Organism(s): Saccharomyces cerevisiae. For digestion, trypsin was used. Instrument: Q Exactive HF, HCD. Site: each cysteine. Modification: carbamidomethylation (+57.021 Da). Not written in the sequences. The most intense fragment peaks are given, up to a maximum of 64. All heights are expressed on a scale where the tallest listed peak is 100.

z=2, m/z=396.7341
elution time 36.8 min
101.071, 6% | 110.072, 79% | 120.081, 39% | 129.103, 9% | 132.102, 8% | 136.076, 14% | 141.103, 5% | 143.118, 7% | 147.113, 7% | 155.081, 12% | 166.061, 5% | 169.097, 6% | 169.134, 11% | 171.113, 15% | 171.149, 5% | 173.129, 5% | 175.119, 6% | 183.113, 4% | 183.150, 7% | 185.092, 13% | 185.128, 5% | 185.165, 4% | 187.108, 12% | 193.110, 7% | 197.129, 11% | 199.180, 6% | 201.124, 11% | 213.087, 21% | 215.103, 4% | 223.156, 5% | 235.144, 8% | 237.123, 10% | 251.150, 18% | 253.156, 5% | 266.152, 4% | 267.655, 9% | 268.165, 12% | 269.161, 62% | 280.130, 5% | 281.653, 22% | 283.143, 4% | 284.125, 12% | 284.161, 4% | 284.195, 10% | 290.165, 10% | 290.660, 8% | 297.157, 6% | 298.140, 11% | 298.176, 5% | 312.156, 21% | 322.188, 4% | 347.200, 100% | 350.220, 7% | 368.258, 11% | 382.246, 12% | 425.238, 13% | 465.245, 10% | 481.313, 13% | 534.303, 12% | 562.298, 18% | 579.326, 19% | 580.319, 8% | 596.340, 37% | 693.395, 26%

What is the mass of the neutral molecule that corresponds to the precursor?
Computed: 791.454 Da. Method: (m/z − 1.00728) × 2.

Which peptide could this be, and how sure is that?
- VPDVLHL - 99%

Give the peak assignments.
imm(H) 110.072, y1+ 132.102, a2+ 169.134, int. PD-CO 185.092, int. DV-CO 187.108, b2+ 197.129, int. PD 213.087, int. DV 215.103, y2-H2O+ 251.150, y2+ 269.161, a3+ 284.161, b3+ 312.156, y6++ 347.200, int. VLH 350.220, y3+ 382.246, int. PDVL 425.238, int. DVLH 465.245, y4+ 481.313, int. PDVLH 562.298, y5+ 596.340, y6+ 693.395

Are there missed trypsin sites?
No missed sites.